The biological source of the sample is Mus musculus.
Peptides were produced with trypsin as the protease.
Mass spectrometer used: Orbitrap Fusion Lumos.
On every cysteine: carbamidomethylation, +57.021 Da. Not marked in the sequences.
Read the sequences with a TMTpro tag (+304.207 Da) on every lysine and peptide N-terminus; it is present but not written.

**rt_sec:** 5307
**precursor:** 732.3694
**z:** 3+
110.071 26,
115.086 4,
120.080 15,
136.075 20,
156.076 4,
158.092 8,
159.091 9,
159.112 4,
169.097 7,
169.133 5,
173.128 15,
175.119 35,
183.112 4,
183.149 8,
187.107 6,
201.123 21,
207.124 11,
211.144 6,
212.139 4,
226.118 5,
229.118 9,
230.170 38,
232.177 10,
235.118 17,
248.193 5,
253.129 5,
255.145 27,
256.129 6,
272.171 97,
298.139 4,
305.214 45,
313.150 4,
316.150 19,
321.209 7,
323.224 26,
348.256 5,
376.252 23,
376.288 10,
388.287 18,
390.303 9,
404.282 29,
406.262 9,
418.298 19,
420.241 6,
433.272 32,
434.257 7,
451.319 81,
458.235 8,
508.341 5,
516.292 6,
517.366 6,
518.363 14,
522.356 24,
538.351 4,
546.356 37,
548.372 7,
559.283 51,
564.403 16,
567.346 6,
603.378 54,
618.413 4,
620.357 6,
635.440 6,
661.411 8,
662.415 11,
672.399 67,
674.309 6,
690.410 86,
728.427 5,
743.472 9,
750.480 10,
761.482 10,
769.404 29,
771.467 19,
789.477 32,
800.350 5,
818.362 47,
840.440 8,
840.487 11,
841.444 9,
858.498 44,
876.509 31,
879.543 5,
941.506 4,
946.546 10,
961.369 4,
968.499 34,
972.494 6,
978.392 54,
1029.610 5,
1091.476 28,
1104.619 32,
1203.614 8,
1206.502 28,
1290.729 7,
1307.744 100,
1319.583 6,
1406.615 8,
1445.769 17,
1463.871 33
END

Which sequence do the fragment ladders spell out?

Given a precursor m/z of 732.3694 and a charge of 3+, the neutral mass equals 2194.086 Da.

The y ladder begins at 19.018 (water plus a proton) and is read from the C-terminus:
y1 175.119: +156.101 = R
y2 272.171: +97.052 = P
y ion 458.235: +186.064 = perhaps W, or A + D, or E + G (order unknown)
y ion 559.283: +101.048 = T
y ion 674.309: +115.026 = D
y ion 818.362: +144.053 = perhaps G + S (order unknown)
y ion 978.392: +160.030 = C(+57.02)
y ion 1091.476: +113.084 = L/I
y ion 1206.502: +115.026 = D
y ion 1319.583: +113.081 = L/I
y ion 1406.615: +87.032 = S
The gap from the last y ion to the whole peptide (MH+) is 788.48, which corresponds to residues left unassigned

b series, reading in from the N-terminus, initial value a proton (1.007):
b1 376.252: +375.245 = A with the terminal +304.21
b2 433.272: +57.020 = G
b3 546.356: +113.084 = L/I
b4 603.378: +57.022 = G
b5 690.410: +87.032 = S
b6 789.477: +99.067 = V
b7 876.509: +87.032 = S
b9 1104.619: +228.110 = perhaps D + L/I, or E + V, or M + P (order unknown)

Result: AGLGSVSLDLC{144.053}DT{186.064}PR, incomplete where a mass is shown. Mass does not tell L from I, so L stands for either.

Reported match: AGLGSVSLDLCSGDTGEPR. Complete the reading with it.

- SG: calculated 144.053, observed 144.053
- GE: calculated 186.064, observed 186.064
The whole peptide comes to 2194.086 Da, against 2194.086 measured.

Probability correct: 0.99
Peak assignments: 175.12 [y_1], 272.17 [y_2], 458.24 [y_4], 559.28 [y_5], 674.31 [y_6], 818.36 [y_8], 978.39 [y_9], 1091.48 [y_10], 1206.50 [y_11], 1319.58 [y_12], 1406.62 [y_13], 376.25 [b_1], 433.27 [b_2], 546.36 [b_3], 603.38 [b_4], 690.41 [b_5], 789.48 [b_6], 876.51 [b_7], 1104.62 [b_9], 158.09 [y_1-NH3], 255.15 [y_2-NH3], 800.35 [y_8-H2O], 961.37 [y_9-NH3], 672.40 [b_5-H2O], 771.47 [b_6-H2O], 858.50 [b_7-H2O], 348.26 [a_1], 518.36 [a_3], 662.42 [a_5], 761.48 [a_6], 159.11 [int SV-CO], 169.10 [int SV-H2O], 173.13 [int SL-CO], 183.11 [int SL-H2O], 187.11 [int SV], 201.12 [int SL], 229.12 [int LD], 298.14 [int SLD-H2O], 316.15 [int SLD], 305.21 [whole tag]